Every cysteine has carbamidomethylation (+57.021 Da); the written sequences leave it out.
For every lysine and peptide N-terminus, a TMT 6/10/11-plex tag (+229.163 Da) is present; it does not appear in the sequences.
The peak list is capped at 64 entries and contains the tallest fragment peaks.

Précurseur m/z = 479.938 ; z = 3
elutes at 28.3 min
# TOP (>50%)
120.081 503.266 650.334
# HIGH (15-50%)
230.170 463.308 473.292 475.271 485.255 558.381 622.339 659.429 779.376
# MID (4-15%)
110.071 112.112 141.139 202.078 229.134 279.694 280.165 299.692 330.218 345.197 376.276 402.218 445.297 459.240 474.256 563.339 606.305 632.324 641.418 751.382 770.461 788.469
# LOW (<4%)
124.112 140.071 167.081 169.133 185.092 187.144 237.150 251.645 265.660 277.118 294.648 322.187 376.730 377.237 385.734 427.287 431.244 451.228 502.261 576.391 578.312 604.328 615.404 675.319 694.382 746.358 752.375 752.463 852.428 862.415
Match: no confident match

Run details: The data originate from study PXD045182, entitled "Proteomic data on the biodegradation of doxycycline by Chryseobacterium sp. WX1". Taxon: Chryseobacterium sp. P567. Sample details: strain: WX1; material: cells; time: 24 h; medium: doxycycline degradation medium. The protease here was trypsin. Instrument: Orbitrap Exploris 480 (fragmentation by HCD).